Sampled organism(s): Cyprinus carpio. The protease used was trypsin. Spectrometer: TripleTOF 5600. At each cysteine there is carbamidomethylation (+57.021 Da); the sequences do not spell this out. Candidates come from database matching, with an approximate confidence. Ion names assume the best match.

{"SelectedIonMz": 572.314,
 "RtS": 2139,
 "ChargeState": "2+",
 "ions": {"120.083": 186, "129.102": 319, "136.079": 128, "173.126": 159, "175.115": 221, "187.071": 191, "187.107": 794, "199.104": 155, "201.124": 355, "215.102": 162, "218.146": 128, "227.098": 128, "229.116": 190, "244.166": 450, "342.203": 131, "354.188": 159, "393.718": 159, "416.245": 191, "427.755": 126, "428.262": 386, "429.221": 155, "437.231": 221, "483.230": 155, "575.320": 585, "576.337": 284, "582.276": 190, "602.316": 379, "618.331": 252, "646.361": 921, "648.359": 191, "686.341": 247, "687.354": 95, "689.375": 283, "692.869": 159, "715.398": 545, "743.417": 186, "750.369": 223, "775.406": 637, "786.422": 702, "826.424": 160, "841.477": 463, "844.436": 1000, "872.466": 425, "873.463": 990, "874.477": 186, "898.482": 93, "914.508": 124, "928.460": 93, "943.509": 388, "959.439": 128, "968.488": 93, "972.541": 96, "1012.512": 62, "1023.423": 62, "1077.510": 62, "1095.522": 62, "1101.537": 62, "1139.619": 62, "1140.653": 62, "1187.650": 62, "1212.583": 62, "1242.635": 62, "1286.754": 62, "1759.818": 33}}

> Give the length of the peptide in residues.
Its length is 11 residues.

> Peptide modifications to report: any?
The answer is no.

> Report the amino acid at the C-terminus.
The residue is lysine (K).

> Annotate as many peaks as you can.
y(2) +PK 244.166, y(4) +TA 416.245, y(6) +AD 602.316, y(7) +I 715.398, y(8) +E 844.436, y(9) +V 943.509, b(2) +SL 201.124, y(1)-H2O 129.102, y(8)-H2O 826.424, a(2) 173.126, int(LVE) 342.203

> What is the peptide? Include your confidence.
SLVEIADTAPK 0.99

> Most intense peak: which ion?
The ion y(8) gives the peak at m/z 844.436; it corresponds to the last 8 residues (EIADTAPK), charge 1+.

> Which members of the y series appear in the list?
y2, y4, y6, y7, y8 and y9.